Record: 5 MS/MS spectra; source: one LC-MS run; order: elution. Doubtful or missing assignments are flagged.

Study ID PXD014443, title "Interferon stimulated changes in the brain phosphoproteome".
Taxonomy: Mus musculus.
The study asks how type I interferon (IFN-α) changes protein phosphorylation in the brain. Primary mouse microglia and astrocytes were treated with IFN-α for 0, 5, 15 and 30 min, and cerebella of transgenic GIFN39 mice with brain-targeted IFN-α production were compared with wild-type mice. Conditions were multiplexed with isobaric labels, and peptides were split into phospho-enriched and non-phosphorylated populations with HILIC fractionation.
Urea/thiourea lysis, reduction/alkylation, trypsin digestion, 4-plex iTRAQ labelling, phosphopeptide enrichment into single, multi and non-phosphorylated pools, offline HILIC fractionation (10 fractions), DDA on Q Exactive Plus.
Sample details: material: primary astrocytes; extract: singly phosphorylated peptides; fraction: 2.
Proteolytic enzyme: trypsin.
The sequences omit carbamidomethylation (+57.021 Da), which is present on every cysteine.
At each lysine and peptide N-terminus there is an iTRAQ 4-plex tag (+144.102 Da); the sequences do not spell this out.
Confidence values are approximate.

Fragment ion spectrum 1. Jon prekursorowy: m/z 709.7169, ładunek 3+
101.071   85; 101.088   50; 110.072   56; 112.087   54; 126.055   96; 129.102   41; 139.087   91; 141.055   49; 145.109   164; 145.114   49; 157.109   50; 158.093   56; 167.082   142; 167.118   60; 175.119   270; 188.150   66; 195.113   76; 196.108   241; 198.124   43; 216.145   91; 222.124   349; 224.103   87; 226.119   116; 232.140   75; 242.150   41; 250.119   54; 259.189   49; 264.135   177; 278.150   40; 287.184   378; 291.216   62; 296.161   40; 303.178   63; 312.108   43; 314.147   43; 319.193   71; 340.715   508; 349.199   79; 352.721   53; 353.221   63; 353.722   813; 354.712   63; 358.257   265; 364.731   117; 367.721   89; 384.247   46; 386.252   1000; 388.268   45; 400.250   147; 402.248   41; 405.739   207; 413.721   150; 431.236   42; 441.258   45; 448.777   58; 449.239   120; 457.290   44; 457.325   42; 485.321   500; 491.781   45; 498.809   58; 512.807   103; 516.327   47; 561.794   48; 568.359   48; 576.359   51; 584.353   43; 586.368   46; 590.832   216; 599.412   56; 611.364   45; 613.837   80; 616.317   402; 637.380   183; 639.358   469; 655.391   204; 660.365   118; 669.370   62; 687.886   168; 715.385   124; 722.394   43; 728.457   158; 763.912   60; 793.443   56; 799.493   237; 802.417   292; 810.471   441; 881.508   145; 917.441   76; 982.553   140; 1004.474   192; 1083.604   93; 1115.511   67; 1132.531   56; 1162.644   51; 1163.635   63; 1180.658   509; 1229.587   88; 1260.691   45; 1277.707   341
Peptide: AAVVTS[Phospho]PPPTTAPHKER
Est. probability: 90%
Formula: C85[13C]6H152N25[15N]2O29P
Theoretical neutral mass: 2126.1129 Da
Share of listed intensity explained: 49%
From protein: Alpha-adducin (Add1, Q9QYC0)
Location: 7-23
Order not shown by the fragments: P13-H14, K15-E16
Assignments: 110.072 = immonium H, 112.087 = immonium R-NH3, 145.109 = cleaved tag, 157.109 = y1-H2O, 158.093 = y1-NH3, 167.118 = internal PP-CO, 175.119 = y1, 188.150 = a1, 195.113 = internal PP, 216.145 = b1, 259.189 = a2, 278.150 = internal PPT-H2O, 287.184 = b2, 296.161 = internal PPT, 358.257 = a3, 386.252 = b3, 402.248 = internal KE, 405.739 = y5++, 441.258 = y6++, 457.325 = a4, 485.321 = b4, 491.781 = y7++, 568.359 = b5-H2O, 576.359 = y3, 586.368 = b5, 590.832 = y9++, 639.358 = y10++, 655.391 = b6-H3PO4, 687.886 = y11++, 722.394 = y12-H3PO4++, 793.443 = y5-NH3, 810.471 = y5, 881.508 = y6, 982.553 = y7, 1083.604 = y8, 1162.644 = y9-H2O, 1163.635 = y9-NH3, 1180.658 = y9, 1260.691 = y10-NH3, 1277.707 = y10

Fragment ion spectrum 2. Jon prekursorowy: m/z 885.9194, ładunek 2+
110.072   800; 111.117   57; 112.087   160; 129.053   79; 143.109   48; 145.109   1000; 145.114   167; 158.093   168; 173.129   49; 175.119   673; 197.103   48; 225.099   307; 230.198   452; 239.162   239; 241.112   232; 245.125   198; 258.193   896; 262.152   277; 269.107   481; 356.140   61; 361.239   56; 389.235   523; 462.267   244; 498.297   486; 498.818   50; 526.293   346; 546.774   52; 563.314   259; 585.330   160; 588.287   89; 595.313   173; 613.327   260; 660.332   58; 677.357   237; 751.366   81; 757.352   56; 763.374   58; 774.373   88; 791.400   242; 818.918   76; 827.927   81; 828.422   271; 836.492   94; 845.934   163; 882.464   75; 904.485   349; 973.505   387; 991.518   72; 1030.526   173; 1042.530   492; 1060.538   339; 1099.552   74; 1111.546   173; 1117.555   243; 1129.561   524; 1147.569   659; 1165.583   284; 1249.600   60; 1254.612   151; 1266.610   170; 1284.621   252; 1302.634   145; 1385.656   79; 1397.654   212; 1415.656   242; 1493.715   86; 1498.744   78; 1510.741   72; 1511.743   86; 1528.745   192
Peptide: LMHSS[Phospho]SLNNTSISR
Est. probability: 70%
Also possible: LMHSSS[Phospho]LNNTSISR (confidence 25%)
Too few site-determining ions to place the modification firmly.
From protein: Phosphodiesterase (Pde4b, B1AWC9)
Location: 314-327
Assignments under the best match: 110.072 = immonium H, 112.087 = immonium R-NH3, 145.109 = cleaved tag, 158.093 = y1-NH3, 175.119 = y1, 197.103 = internal HS-CO, 225.099 = internal HS, 230.198 = a1, 241.112 = internal MH-CO, 245.125 = y2-NH3, 258.193 = b1, 262.152 = y2, 269.107 = internal MH, 356.140 = internal MHS, 361.239 = a2, 389.235 = b2, 462.267 = y4, 498.297 = a3, 526.293 = b3, 563.314 = y5, 585.330 = a4, 595.313 = b4-H2O, 613.327 = b4, 660.332 = y6-NH3, 677.357 = y6, 774.373 = y7-NH3, 791.400 = y7, 882.464 = b7-H3PO4, 904.485 = y8, 973.505 = y9-H2O, 991.518 = y9, 1060.538 = y10-H3PO4, 1147.569 = y11-H3PO4, 1284.621 = y12-H3PO4, 1498.744 = b13-H3PO4

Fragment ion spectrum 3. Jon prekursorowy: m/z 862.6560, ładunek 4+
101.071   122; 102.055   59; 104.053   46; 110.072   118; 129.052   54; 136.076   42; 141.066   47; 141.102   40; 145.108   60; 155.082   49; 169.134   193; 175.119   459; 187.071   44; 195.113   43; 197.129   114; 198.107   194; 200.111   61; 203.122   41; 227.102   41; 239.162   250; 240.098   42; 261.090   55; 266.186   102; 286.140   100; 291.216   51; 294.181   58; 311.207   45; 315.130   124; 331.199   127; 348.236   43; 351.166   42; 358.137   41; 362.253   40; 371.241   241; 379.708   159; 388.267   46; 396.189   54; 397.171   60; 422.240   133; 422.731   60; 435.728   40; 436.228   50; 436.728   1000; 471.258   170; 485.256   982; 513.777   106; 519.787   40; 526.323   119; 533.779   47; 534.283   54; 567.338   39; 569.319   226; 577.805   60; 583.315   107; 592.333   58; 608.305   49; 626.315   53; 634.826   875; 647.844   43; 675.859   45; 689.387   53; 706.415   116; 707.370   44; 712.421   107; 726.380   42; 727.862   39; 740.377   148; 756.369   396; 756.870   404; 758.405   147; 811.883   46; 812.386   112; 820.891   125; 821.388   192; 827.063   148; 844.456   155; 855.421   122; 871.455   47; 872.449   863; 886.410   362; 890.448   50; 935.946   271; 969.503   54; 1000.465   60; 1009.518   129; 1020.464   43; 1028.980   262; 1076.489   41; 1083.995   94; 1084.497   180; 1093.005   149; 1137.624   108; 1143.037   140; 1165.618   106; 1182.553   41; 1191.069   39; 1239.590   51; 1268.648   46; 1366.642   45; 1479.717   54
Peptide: RPQYS[Phospho]NPPVQGEVMEGADNQGAGEQGRPVR
Est. probability: 99%
Formula: C137[13C]3H224N46[15N]O51PS
Theoretical neutral mass: 3446.5909 Da
Share of listed intensity explained: 67%
From protein: Y-box-binding protein 1 (Ybx1, P62960)
Location: 203-232
Order not shown by the fragments: R1-Q3, S5-N6, P8-V9, A17-D18, G21-E24, Q25-R27, P28-V29
Assignments: 101.071 = immonium Q, 102.055 = immonium E, 104.053 = immonium M, 136.076 = immonium Y, 145.108 = cleaved tag, 169.134 = internal PV-CO, 175.119 = y1, 187.071 = internal GE, 195.113 = internal PP, 197.129 = internal PV, 261.090 = internal ME, 286.140 = internal GEV, 294.181 = internal PPV, 315.130 = internal QGE, 358.137 = internal DNQ, 371.241 = y3, 379.708 = b5-H3PO4++, 422.240 = internal PPVQ, 436.728 = b6-H3PO4++, 513.777 = y10++, 526.323 = b3, 533.779 = b8-H3PO4++, 534.283 = b8-H3PO4++ isotope, 567.338 = y5-NH3, 577.805 = y11++, 583.315 = b9-H3PO4++, 608.305 = internal PPVQGE, 626.315 = y12-NH3++, 634.826 = y12++, 675.859 = b11-H3PO4++, 689.387 = b4, 712.421 = y6, 727.862 = y14++, 740.377 = b12-H3PO4++, 756.369 = y15++, 756.870 = y15++ isotope, 758.405 = b5-H3PO4, 811.883 = y16-H2O++, 820.891 = y16++, 821.388 = y16++ isotope, 872.449 = b6-H3PO4, 886.410 = y17++, 935.946 = y18++, 969.503 = b7-H3PO4, 1000.465 = y19++, 1009.518 = y10-NH3, 1020.464 = y20-NH3++, 1028.980 = y20++, 1083.995 = y21-H2O++, 1084.497 = y21-NH3++, 1093.005 = y21++, 1165.618 = b9-H3PO4, 1182.553 = y23-NH3++, 1191.069 = y23++, 1239.590 = y24++, 1268.648 = y12, 1366.642 = y13-NH3

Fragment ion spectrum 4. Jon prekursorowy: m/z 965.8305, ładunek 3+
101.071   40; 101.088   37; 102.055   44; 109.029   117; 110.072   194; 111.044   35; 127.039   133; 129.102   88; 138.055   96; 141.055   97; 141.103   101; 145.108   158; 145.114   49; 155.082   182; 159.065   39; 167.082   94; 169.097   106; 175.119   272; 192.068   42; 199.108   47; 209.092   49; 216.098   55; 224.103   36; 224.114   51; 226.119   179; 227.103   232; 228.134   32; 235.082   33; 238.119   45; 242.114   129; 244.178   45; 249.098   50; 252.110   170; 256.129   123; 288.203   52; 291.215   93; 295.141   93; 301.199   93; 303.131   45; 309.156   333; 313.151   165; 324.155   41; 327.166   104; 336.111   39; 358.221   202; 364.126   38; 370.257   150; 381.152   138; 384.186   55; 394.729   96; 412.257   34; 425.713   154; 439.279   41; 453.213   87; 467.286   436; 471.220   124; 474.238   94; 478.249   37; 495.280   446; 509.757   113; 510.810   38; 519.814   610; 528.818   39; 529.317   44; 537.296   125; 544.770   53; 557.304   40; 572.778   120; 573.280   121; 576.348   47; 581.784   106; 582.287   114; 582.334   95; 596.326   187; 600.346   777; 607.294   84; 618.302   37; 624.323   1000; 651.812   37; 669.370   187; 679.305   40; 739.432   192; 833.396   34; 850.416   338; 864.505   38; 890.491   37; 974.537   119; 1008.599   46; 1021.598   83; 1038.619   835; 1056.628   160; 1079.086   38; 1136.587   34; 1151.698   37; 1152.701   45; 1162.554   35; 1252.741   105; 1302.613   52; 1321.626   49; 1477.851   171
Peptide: VNHEPEPASGASPGATIPKS[Phospho]PSQLR
Est. probability: 98%
Formula: C116[13C]6H200N35[15N]2O42P
Theoretical neutral mass: 2894.4531 Da
Share of listed intensity explained: 79%
From protein: Myc box-dependent-interacting protein 1 (Bin1, O08539)
Location: 313-337
Order not shown by the fragments: P5-E6, S9-G10, A11-I17, P18-S20, P21-Q23
Assignments: 101.071 = immonium Q, 102.055 = immonium E, 110.072 = immonium H, 141.103 = internal PA-CO, 145.108 = cleaved tag, 155.082 = internal PG, 169.097 = internal PA, 175.119 = y1, 199.108 = internal EP-CO, 209.092 = internal EP-H2O, 216.098 = internal SQ, 224.103 = internal SPG-H2O, 224.114 = internal NH-CO, 226.119 = internal PGA, 227.103 = internal EP, 238.119 = internal PAS-H2O, 242.114 = internal SPG, 244.178 = b1, 252.110 = internal NH, 256.129 = internal PAS, 288.203 = y2, 295.141 = internal PSQ-H2O, 303.131 = internal SGAS, 313.151 = internal PSQ, 324.155 = internal PEP, 327.166 = internal PGAT, 358.221 = b2, 370.257 = internal PK, 381.152 = internal NHE, 384.186 = internal PASGA, 425.713 = b6++, 467.286 = a3, 471.220 = internal PASGAS, 474.238 = b7++, 478.249 = b3-NH3, 495.280 = b3, 509.757 = b8++, 519.814 = y8-H3PO4++, 572.778 = b10-H2O++, 573.280 = b10-H2O++ isotope, 581.784 = b10++, 582.287 = b10++ isotope, 582.334 = y5-H2O, 596.326 = a4, 600.346 = y5, 607.294 = b4-NH3, 624.323 = b4, 651.812 = b12-H2O++, 669.370 = y6-H3PO4, 739.432 = y13-H3PO4++, 833.396 = b6-NH3, 850.416 = b6, 890.491 = y17-H3PO4++, 974.537 = y19-H3PO4++, 1038.619 = y8-H3PO4, 1136.587 = y8, 1151.698 = y9-H3PO4, 1152.701 = y9-H3PO4 isotope, 1162.554 = b10, 1252.741 = y10-H3PO4, 1302.613 = b12-H2O, 1477.851 = y13-H3PO4

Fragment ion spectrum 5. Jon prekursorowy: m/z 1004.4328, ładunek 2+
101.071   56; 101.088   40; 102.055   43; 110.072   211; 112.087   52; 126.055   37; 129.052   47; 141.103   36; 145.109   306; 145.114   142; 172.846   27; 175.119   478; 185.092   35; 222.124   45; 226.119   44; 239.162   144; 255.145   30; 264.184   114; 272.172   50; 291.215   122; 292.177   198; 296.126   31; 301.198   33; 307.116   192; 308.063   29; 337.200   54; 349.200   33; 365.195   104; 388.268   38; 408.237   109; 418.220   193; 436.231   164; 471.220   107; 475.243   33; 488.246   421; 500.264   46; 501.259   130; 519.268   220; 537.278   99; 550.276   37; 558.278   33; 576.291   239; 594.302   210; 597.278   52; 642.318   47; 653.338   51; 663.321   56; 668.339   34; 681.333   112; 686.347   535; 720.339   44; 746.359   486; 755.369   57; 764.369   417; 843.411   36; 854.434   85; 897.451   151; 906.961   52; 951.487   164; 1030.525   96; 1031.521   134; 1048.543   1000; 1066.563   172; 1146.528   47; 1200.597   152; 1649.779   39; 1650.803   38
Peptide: FGSTGST[Phospho]PPVS[Phospho]PTPSER
Est. probability: 95%
Formula: C77[13C]3H128N21[15N]O34P2
Theoretical neutral mass: 2006.8510 Da
Share of listed intensity explained: 63%
From protein: Myocardin-related transcription factor A (Mrtfa, Q8K4J6)
Location: 482-498
Order not shown by the fragments: P8-S11, P12-T13, P14-E16
Assignments: 102.055 = immonium E, 112.087 = immonium R-NH3, 145.109 = cleaved tag, 175.119 = y1, 185.092 = internal PS, 264.184 = a1, 292.177 = b1, 349.200 = b2, 408.237 = a3, 418.220 = b3-H2O, 436.231 = b3, 471.220 = y4-NH3, 488.246 = y4, 519.268 = b4-H2O, 537.278 = b4, 576.291 = b5-H2O, 594.302 = b5, 653.338 = a6, 663.321 = b6-H2O, 668.339 = y6-H2O, 681.333 = b6, 686.347 = y6, 755.369 = y7-H3PO4, 764.369 = b7-H3PO4, 854.434 = y8-H3PO4, 951.487 = y9-H3PO4, 1048.543 = y10-H3PO4, 1146.528 = y10